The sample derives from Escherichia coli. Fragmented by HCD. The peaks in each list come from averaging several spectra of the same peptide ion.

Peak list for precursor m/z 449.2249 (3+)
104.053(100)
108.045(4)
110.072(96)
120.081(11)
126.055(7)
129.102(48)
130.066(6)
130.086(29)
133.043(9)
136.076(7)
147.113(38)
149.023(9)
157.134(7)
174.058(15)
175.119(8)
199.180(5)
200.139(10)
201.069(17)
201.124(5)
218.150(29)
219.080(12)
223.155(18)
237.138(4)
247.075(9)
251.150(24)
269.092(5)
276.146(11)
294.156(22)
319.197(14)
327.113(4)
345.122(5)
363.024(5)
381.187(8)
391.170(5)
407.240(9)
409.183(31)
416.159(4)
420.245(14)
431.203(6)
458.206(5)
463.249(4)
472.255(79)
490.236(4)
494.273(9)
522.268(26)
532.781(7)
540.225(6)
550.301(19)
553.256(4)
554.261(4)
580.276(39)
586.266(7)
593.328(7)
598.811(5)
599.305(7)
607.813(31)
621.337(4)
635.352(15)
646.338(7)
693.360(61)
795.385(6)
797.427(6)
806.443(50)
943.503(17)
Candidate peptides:
1. MDGVHLIC[+57.0215]TTAK, 99%
Molecular formula: C56H96N16O18S2
Intensity explained: 76%
Organism: Escherichia coli
Order taken from the database: G3-V4
Identified fragments: 147.113: y1; 218.150: y2; 319.197: y3; 420.245: y4; 580.276: y5; 693.360: y6; 806.443: y7; 943.503: y8; 472.255: y8^2; 550.301: y10^2; 607.813: y11^2; 247.075: b2; 540.225: b5; 129.102: y1-H2O; 130.086: y1-NH3; 200.139: y2-H2O; 201.124: y2-NH3; 463.249: y8-H2O^2; 598.811: y11-H2O^2; 599.305: y11-NH3^2; 219.080: a2; 223.155: internal-HL-CO; 237.138: internal-VH; 251.150: internal-HL; 294.156: internal-GVH; 407.240: internal-GVHL; 409.183: internal-DGVH; 104.053: imm M; 110.072: imm H; 133.043: imm C(cam)